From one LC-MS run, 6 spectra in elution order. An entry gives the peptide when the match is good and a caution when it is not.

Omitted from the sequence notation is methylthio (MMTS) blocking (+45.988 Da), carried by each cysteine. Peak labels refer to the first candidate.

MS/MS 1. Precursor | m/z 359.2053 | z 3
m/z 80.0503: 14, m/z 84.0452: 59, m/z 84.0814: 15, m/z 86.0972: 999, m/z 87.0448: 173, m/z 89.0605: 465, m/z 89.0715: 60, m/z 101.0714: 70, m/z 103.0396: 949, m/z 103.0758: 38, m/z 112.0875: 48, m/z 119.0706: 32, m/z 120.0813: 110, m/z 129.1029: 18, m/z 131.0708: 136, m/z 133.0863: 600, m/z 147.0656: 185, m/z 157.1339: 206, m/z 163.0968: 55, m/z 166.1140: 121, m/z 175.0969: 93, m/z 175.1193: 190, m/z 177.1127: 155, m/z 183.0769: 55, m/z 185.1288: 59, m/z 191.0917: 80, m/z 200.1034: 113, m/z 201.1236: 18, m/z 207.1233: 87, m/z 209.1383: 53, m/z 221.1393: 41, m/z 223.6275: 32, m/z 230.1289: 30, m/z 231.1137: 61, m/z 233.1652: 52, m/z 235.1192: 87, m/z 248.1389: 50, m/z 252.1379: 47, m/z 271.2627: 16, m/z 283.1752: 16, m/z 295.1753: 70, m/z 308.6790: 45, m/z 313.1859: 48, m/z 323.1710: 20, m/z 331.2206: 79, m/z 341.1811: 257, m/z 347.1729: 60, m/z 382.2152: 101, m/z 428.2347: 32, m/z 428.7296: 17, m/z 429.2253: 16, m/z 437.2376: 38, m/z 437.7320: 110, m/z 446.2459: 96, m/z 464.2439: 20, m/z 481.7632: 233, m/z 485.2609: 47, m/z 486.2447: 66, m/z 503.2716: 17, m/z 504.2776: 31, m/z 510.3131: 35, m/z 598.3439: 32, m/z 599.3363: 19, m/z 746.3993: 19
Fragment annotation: 175.1193: y(1); 331.2206: y(2); 166.1140: y(2)^2; 446.2459: y(3); 223.6275: y(3)^2; 503.2716: y(4); 252.1379: y(4)^2; 308.6790: y(5)^2; 382.2152: y(6)^2; 481.7632: y(8)^2; 185.1288: b(2); 313.1859: b(3); 428.2347: y(3)-18; 429.2253: y(3)-17; 485.2609: y(4)-18; 486.2447: y(4)-17; 746.3993: y(6)-17; 437.7320: y(7)-17^2; 295.1753: b(3)-18; 157.1339: a(2); 347.1729: int. AQF; 84.0452: Imm-Q-17; 86.0972: Imm-L/I; 101.0714: Imm-Q; 112.0875: Imm-R-17; 120.0813: Imm-F
Putative IDs:
#1 LAQFIGN[Deamidated]RR [very strong, 99%]
Mods: deamidation on N7
Order not fixed by the main ion series: none

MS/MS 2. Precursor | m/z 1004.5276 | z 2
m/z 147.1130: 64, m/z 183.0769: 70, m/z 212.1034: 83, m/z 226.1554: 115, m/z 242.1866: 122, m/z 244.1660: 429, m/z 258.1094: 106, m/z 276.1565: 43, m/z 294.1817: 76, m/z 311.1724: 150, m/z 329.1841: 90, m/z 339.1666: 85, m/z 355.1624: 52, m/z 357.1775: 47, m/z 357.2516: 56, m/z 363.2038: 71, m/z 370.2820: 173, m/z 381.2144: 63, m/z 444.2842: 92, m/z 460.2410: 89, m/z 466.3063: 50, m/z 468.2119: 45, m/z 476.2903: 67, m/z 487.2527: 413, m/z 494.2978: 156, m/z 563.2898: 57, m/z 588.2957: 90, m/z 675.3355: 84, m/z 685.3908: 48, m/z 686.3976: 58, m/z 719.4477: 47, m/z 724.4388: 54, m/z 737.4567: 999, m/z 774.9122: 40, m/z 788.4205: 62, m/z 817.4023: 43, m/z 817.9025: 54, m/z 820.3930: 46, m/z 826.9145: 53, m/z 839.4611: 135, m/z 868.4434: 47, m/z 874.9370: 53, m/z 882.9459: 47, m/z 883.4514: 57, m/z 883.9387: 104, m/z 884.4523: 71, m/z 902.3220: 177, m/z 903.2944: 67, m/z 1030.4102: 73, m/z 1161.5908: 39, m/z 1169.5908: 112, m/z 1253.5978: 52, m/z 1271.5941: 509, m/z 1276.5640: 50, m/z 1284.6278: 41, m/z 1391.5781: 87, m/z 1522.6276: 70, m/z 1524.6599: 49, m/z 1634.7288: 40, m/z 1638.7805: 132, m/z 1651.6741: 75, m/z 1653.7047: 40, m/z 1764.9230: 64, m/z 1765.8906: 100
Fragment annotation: 147.1130: y(1); 244.1660: y(2); 357.2516: y(3); 444.2842: y(4); 737.4567: y(7); 1169.5908: y(11); 1284.6278: y(12); 1638.7805: y(15); 883.9387: y(16)^2; 242.1866: b(2); 370.2820: b(3); 724.4388: b(6); 839.4611: b(7); 1271.5941: b(11); 882.9459: b(16)^2; 226.1554: y(2)-18; 719.4477: y(7)-18; 874.9370: y(16)-18^2; 1253.5978: b(11)-18; 817.4023: b(15)-18^2; 258.1094: int. QE; 294.1817: int. PPV; 355.1624: int. PQE; 381.2144: int. PPVS; 494.2978: int. PPVSL; 817.9025: b(15)-18^2+i; 883.4514: b(16)^2+i
Putative IDs:
#1 KLKPQEN[Deamidated]GMEDPPVSLPK [very strong, 99%]
Mods: deamidation on N7
Order not fixed by the main ion series: K1-L2, P4-E6, G8-D11, P12-V14

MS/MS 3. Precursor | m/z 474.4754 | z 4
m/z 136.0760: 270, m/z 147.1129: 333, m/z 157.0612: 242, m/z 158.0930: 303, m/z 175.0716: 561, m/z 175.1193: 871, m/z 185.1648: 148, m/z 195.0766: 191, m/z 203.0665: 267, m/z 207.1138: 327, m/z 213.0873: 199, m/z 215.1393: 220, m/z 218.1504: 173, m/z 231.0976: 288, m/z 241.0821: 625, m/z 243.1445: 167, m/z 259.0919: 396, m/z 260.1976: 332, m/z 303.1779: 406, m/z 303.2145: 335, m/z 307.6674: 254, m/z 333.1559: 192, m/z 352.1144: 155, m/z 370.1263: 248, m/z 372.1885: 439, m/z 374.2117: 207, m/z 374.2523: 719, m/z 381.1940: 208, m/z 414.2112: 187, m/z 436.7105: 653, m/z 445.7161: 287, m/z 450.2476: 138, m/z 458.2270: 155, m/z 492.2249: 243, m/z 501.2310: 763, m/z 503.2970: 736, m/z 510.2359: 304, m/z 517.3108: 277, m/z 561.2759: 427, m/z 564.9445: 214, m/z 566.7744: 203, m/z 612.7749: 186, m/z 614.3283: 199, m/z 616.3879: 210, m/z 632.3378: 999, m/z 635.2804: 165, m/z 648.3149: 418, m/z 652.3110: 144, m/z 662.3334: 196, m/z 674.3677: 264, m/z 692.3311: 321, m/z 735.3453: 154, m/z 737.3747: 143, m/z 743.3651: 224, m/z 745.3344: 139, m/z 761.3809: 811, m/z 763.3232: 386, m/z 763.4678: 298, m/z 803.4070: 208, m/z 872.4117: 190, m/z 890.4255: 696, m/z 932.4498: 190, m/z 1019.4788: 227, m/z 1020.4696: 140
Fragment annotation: 175.1193: y(1); 303.2145: y(2); 374.2523: y(3); 503.2970: y(4); 632.3378: y(5); 761.3809: y(6); 381.1940: y(6)^2; 890.4255: y(7); 445.7161: y(7)^2; 510.2359: y(8)^2; 566.7744: y(9)^2; 564.9445: y(13)^3; 203.0665: b(2); 635.2804: b(5); 158.0930: y(1)-17; 243.1445: y(4)-18^2; 614.3283: y(5)-18; 307.6674: y(5)-18^2; 743.3651: y(6)-18; 372.1885: y(6)-18^2; 872.4117: y(7)-18; 436.7105: y(7)-18^2; 501.2310: y(8)-18^2; 745.3344: b(6)-18; 175.0716: a(2); 231.0976: int. EE-28; 241.0821: int. EE-18; 259.0919: int. EE; 414.2112: int. REQ; 458.2270: int. EEAK; 561.2759: int. FREQ
Putative IDs:
#1 N[Deamidated]SFREQLEEEEEAKR [strong, 90%]
Mods: deamidation on N1
Order not fixed by the main ion series: N1-S2, F3-E5

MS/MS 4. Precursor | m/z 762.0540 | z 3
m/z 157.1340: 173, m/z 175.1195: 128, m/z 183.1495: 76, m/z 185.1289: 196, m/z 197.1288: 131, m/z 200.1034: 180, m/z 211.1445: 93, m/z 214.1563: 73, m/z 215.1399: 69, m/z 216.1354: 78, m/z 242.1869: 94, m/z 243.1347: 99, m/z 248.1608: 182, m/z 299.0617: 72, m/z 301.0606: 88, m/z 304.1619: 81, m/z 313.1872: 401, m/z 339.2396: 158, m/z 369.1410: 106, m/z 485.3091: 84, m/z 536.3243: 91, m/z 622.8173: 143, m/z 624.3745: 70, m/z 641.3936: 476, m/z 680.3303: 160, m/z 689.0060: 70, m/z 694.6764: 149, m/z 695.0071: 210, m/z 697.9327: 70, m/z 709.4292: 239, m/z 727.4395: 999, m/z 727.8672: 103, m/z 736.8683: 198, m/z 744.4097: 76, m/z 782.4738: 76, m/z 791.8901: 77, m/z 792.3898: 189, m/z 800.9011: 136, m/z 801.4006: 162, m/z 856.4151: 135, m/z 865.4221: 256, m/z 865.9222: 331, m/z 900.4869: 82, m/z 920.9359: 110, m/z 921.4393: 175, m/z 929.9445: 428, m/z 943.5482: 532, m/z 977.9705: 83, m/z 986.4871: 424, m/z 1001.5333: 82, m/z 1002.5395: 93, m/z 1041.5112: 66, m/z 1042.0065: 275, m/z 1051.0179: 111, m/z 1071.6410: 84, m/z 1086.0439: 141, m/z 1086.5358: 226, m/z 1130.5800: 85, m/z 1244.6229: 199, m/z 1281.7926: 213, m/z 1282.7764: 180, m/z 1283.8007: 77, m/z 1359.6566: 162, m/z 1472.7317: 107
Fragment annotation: 900.4869: y(8); 1001.5333: y(9); 1130.5800: y(10); 1244.6229: y(11); 622.8173: y(11)^2; 1359.6566: y(12); 680.3303: y(12)^2; 1472.7317: y(13); 736.8683: y(13)^2; 800.9011: y(14)^2; 865.4221: y(15)^2; 929.9445: y(16)^2; 986.4871: y(17)^2; 185.1289: b(2); 313.1872: b(3); 216.1354: y(2)-18; 727.8672: y(13)-18^2; 791.8901: y(14)-18^2; 792.3898: y(14)-17^2; 856.4151: y(15)-18^2; 920.9359: y(16)-18^2; 977.9705: y(17)-17^2; 1041.5112: y(18)-18^2; 1042.0065: y(18)-17^2; 157.1340: a(2); 200.1034: int. AQ; 215.1399: int. LE-28; 243.1347: int. LE; 801.4006: y(14)^2+i; 865.9222: y(15)^2+i; 921.4393: y(16)-18^2+i; 1002.5395: y(9)+i
Putative IDs:
#1 IAQLEEQLDNETKERQ[Ammonia-loss]AASK [moderate, 65%]

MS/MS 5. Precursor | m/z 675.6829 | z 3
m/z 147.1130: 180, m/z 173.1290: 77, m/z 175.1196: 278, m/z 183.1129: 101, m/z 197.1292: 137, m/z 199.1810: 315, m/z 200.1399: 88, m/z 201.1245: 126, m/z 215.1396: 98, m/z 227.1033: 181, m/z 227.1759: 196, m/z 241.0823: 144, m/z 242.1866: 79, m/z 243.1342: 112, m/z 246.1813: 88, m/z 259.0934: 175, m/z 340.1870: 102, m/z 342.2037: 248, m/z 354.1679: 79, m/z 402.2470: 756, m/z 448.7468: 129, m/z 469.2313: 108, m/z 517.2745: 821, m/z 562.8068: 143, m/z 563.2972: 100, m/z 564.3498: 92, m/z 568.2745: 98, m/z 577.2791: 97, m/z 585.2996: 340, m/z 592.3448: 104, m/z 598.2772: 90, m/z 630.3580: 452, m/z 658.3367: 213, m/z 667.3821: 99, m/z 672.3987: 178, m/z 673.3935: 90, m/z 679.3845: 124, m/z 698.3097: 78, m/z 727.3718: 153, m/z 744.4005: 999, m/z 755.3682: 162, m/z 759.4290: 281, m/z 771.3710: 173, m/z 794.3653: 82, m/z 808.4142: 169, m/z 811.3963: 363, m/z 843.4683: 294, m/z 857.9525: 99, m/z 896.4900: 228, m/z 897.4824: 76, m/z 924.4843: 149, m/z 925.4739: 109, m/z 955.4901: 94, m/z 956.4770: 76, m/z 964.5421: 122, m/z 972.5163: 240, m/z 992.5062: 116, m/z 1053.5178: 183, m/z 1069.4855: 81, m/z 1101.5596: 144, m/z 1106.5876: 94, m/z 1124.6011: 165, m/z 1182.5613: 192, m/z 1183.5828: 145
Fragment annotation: 175.1196: y(1); 402.2470: y(3); 517.2745: y(4); 630.3580: y(5); 744.4005: y(6); 843.4683: y(7); 972.5163: y(8); 1101.5596: y(9); 956.4770: y(16)^2; 242.1866: b(2); 585.2996: b(5); 811.3963: b(7); 924.4843: b(8); 1053.5178: b(9); 1182.5613: b(10); 727.3718: y(6)-17; 955.4901: y(8)-17; 568.2745: b(5)-17; 794.3653: b(7)-17; 896.4900: a(8); 215.1396: int. EL-28; 227.1033: int. PE; 241.0823: int. EE-18; 243.1342: int. EL; 259.0934: int. EE; 340.1870: int. PEL; 469.2313: int. PELE; 598.2772: int. PELEE
Putative IDs:
#1 IKNNDPELEEVNLN[Deamidated]NIR [very strong, 98%]
Mods: deamidation on N14
Order not fixed by the main ion series: N3-D5, P6-E7, N15-I16

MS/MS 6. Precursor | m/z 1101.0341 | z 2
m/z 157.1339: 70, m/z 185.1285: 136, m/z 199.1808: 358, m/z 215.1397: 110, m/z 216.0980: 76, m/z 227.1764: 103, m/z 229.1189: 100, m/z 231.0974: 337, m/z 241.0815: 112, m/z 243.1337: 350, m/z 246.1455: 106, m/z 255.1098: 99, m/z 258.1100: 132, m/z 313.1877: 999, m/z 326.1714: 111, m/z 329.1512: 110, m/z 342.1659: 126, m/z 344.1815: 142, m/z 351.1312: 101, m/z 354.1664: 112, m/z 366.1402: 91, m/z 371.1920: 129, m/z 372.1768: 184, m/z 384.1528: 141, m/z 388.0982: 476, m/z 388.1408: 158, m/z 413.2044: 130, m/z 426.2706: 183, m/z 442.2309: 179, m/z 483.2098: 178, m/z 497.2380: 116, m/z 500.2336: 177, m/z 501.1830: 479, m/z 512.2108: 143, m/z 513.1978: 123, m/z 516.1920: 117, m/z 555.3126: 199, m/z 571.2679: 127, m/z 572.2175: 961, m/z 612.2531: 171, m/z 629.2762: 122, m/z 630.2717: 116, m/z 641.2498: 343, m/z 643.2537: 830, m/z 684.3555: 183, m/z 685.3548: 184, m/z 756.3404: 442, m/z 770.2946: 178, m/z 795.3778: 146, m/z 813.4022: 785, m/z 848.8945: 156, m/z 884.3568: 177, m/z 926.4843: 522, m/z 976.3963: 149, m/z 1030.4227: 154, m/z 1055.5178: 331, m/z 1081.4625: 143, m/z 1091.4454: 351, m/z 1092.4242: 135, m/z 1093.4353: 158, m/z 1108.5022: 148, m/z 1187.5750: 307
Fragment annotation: 246.1455: y(2); 185.1285: b(2); 313.1877: b(3); 426.2706: b(4); 555.3126: b(5); 684.3555: b(6); 813.4022: b(7); 926.4843: b(8); 1055.5178: b(9); 229.1189: y(2)-17; 685.3548: y(6)-18; 157.1339: a(2); 326.1714: int. TEL-18; 344.1815: int. TEL; 354.1664: int. LEE-18; 371.1920: int. QLE; 372.1768: int. LEE; 442.2309: int. AQLE; 500.2336: int. QLEE; 516.1920: int. EEEQ
Putative IDs:
#1 IAQLEEELEEEQGNTELIN [very strong, 99%]
Mods: none
Order not fixed by the main ion series: I1-A2, E10-L17, I18-N19

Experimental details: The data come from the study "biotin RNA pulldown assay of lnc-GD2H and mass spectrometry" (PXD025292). The sample originates from Mus musculus. The study asks which proteins bind the long non-coding RNA lnc-GD2H in mouse C2C12 myoblasts. Biotinylated lnc-GD2H RNA made by in vitro transcription was incubated with C2C12 protein extract and pulled down with streptavidin beads. A gel band differing from the antisense control was excised for MS identification. Biotinylated lnc-GD2H RNA pulldown from C2C12 protein extract with streptavidin magnetic beads; SDS-PAGE, Coomassie-stained differential band excised, in-gel digestion; LC-MS/MS on Q Exactive; UniProt search. Cleaved with trypsin. The mass spectrometer used for acquisition was Q Exactive.